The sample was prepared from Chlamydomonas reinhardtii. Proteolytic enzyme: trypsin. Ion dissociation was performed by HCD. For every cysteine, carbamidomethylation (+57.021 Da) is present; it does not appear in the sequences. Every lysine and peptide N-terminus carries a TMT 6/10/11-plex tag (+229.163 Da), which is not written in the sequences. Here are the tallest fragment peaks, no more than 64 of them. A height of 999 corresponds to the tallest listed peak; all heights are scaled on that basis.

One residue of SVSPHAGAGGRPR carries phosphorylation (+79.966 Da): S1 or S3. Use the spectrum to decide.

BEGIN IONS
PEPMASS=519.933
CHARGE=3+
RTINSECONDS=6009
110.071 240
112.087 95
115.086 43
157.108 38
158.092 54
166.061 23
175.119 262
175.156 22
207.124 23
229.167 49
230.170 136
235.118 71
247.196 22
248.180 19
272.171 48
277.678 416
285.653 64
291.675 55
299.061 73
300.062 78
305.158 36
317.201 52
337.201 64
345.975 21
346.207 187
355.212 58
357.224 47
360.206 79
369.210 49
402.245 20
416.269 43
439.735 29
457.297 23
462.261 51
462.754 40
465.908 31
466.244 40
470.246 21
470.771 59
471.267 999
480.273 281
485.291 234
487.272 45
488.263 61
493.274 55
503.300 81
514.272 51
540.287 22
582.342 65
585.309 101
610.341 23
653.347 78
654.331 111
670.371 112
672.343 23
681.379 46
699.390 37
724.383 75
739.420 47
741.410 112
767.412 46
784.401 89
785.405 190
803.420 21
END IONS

Looking at b1 at 317.201 and b2 at 416.269, the match is with S3, not with S1. The site is S3: SVS(ph)PHAGAGGRPR.

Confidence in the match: 99%
Peak annotations: 175.12 -> y1 | 272.17 -> y2 | 485.29 -> y4 | 670.37 -> y7 | 741.41 -> y8 | 439.74 -> y9^2+ | 488.26 -> y10^2+ | 317.20 -> b1 | 416.27 -> b2 | 157.11 -> y1-H2O | 158.09 -> y1-NH3 | 653.35 -> y7-NH3 | 724.38 -> y8-NH3 | 582.34 -> b4-H3PO4 | 360.21 -> b5-H3PO4^2+ | 487.27 -> p-H3PO4^3+ | 110.07 -> Imm-H | 112.09 -> Imm-R-NH3 | 230.17 -> whole tag